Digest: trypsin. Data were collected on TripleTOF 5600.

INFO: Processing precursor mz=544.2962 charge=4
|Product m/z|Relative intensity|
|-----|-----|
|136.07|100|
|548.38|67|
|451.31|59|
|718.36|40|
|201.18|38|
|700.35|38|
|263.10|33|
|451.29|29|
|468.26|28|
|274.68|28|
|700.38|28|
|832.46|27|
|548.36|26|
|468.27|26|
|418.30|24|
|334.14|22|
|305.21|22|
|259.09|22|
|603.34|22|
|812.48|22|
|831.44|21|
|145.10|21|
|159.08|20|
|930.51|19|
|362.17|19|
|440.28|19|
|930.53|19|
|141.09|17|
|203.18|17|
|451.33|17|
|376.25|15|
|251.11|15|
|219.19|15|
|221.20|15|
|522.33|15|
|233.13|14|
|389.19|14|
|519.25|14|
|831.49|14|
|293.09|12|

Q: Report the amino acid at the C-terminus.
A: Residue: lysine (K).

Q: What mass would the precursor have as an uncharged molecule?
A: 2173.156 Da, where the mass equals 4 times (m/z − 1.00728).

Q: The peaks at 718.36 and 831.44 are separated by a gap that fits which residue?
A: That is a gap of 113.08, so it matches leucine or isoleucine (L/I) (residue mass 113.08).

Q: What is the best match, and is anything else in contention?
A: (+304.21)-YYSLVFDAVYTPK(+304.21) - 99%

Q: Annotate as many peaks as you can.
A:
* 136.07 = Y immonium
* 263.10 = int(FD)
* 274.68 = y2++
* 305.21 = whole tag
* 334.14 = int(FDA)
* 362.17 = int(VFD)
* 440.28 = a1
* 451.31 = y1
* 468.27 = b1
* 548.38 = y2
* 603.34 = a2
* 700.35 = b3-H2O
* 718.36 = b3
* 812.48 = y4
* 831.44 = b4
* 930.53 = b5

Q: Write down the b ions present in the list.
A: b1, b3, b4 and b5.

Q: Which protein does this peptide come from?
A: Uncharacterized protein (Ahy_A03g011677, A0A445DRF1), residues 541 to 553; number of other genes with the same peptide: 1.